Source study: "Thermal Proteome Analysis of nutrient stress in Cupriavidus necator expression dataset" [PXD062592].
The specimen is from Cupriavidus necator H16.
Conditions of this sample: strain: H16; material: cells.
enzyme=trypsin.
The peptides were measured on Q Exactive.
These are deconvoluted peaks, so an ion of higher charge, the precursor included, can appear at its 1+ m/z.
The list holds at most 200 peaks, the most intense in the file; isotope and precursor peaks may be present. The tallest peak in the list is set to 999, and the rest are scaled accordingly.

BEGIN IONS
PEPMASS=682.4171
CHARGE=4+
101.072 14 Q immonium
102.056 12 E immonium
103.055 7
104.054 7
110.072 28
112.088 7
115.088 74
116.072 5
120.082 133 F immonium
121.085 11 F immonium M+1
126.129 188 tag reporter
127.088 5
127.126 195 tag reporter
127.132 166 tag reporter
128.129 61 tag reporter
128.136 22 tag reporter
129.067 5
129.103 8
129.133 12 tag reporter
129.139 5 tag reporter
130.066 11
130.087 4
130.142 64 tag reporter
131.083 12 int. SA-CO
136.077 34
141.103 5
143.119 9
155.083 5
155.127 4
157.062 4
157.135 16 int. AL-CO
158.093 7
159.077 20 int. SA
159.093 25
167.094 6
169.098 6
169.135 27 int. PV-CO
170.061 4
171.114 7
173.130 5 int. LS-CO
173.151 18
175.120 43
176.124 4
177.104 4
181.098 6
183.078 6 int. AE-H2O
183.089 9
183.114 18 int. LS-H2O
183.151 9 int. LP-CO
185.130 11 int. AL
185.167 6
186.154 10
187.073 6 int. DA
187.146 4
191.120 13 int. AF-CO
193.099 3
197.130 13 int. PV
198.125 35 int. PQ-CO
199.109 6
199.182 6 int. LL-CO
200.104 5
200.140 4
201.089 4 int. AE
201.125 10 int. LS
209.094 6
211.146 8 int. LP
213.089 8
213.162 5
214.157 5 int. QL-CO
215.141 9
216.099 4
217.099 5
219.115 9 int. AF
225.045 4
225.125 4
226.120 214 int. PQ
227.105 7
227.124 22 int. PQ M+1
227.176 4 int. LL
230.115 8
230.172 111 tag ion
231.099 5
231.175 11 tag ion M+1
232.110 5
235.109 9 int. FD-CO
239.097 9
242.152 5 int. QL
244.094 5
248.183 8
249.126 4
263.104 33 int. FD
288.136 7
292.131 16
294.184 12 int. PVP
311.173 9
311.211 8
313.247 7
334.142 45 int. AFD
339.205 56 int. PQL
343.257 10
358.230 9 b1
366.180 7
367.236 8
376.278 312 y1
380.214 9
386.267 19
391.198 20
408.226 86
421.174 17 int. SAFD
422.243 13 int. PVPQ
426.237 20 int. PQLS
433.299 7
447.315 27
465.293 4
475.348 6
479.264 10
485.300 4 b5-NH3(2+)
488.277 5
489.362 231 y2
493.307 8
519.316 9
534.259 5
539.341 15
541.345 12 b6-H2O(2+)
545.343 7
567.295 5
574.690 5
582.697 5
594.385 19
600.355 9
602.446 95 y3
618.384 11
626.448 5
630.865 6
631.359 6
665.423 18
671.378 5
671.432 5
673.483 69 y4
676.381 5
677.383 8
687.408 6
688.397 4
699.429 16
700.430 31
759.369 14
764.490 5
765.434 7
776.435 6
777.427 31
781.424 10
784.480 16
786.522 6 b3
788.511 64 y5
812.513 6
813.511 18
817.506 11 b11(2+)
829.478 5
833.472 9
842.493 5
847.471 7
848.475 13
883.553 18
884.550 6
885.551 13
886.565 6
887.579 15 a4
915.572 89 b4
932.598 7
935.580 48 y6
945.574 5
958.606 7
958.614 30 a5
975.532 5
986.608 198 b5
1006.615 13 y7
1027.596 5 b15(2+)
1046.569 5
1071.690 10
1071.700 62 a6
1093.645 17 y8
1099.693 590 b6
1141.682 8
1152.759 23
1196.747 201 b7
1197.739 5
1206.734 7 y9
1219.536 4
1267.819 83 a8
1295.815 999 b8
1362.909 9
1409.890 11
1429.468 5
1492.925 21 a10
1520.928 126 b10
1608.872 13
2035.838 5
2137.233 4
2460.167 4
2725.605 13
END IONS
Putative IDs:
1. (+229.16)-QK(+229.16)AEALPVPQLSAFDALLK(+229.16): 0.99
Modifications: a TMT 6/10/11-plex tag on the N-terminus, a TMT 6/10/11-plex tag on K2 and a TMT 6/10/11-plex tag on K19
Formula: C118[13C]12H215N26[15N]3O33
Calculated mass: 2725.6351 Da
Precursor error: +1.5 ppm
Source protein: Pyruvate dehydrogenase E1 component (pdhA, Q59097)
Precursor neutral mass: 2725.639 Da